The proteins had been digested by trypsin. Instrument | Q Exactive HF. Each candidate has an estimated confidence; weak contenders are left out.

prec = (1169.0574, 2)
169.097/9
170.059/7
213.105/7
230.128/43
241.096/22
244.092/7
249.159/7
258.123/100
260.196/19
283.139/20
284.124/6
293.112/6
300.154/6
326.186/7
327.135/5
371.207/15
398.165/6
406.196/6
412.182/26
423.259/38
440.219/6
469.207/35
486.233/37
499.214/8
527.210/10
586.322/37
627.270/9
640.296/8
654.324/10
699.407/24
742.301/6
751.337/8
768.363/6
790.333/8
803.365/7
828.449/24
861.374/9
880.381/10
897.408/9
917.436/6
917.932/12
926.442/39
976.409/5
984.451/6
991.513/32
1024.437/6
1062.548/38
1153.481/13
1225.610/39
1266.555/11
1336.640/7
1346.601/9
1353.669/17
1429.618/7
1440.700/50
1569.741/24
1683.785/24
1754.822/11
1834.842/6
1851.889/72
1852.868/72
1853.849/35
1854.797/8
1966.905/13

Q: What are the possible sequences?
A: WALDPANESQYAYELYYIK [99%]

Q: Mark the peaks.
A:
m/z 260.196: y2
m/z 423.259: y3
m/z 586.322: y4
m/z 699.407: y5
m/z 828.449: y6
m/z 991.513: y7
m/z 1062.548: y8
m/z 1225.610: y9
m/z 1353.669: y10
m/z 1440.700: y11
m/z 1569.741: y12
m/z 1683.785: y13
m/z 1754.822: y14
m/z 1851.889: y15
m/z 926.442: y15 2+
m/z 1966.905: y16
m/z 258.123: b2
m/z 371.207: b3
m/z 486.233: b4
m/z 654.324: b6
m/z 768.363: b7
m/z 897.408: b8
m/z 1346.601: b12
m/z 1336.640: y10-NH3
m/z 1834.842: y15-NH3
m/z 917.436: y15-H2O 2+
m/z 917.932: y15-NH3 2+
m/z 751.337: b7-NH3
m/z 880.381: b8-NH3
m/z 230.128: a2
m/z 169.097: PA internal
m/z 244.092: NE internal
m/z 283.139: PAN internal
m/z 284.124: DPA internal
m/z 293.112: YE internal
m/z 300.154: ALD internal
m/z 327.135: YY internal
m/z 398.165: DPAN internal
m/z 406.196: YEL internal
m/z 412.182: PANE internal
m/z 440.219: LYY internal
m/z 499.214: PANES internal
m/z 527.210: YAYE internal
m/z 627.270: PANESQ internal

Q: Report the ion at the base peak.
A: The ion observed at m/z 258.123 is b2. It represents the first 2 residues (WA), charge 1+.

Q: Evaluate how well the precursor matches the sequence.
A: Since the calculated m/z is 1169.0573, the error works out to +0.1 ppm.

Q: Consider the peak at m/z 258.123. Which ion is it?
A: mz=258.123; ion=b2; description=the first 2 residues (WA), charge 1+